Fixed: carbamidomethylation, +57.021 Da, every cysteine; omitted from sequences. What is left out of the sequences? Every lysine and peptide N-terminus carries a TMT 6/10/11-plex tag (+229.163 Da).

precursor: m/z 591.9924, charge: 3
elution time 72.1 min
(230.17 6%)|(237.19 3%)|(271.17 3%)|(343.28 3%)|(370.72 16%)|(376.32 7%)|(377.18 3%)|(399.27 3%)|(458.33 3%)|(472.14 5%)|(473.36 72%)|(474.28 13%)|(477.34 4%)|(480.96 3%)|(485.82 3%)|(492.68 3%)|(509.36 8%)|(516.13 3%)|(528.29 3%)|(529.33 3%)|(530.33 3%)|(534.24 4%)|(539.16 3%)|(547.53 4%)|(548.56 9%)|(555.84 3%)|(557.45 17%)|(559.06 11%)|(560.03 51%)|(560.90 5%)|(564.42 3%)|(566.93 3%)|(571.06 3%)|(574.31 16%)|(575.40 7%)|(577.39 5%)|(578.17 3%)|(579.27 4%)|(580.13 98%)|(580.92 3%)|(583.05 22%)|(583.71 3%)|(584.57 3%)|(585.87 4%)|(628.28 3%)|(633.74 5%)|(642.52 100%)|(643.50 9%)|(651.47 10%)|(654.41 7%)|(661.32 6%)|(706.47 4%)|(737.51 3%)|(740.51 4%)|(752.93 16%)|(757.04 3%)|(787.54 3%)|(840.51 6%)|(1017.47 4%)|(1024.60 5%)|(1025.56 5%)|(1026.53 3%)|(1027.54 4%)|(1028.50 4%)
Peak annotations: 376.32: y1 | 458.33: b2 | 473.36: y2 | 474.28: y2 M+1 | 548.56: b8-H2O(2+) | 557.45: b8(2+) | 574.31: y3 | 575.40: y3 M+1 | 642.52: b10-H2O(2+) | 651.47: b10(2+) | 654.41: b4 | 661.32: y4
Peptide: VEPVNTDESTPK, probability 0.99
Modified residues: only the fixed ones | Formula: C71[13C]8H130N16[15N]2O27 | Calculated mass: 1772.9562 Da | Share of listed intensity explained: 41% | Backbone bonds with an ion: 6 of 11 | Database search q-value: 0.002 | Source protein: ADP-ribosylation factor-like protein 13B (Arl13b, Q640N2) | Position in protein: 358-369 | Protein's organism: Mus musculus | Measured neutral mass: 1772.955 Da

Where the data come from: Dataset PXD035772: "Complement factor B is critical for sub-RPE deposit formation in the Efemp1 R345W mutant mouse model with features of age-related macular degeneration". Species of origin: Mus musculus. The protein sample was treated with trypsin for digestion. Instrument: Orbitrap Fusion Lumos; fragmentation: CID. The fragment scans are low resolution (about ±0.5 m/z).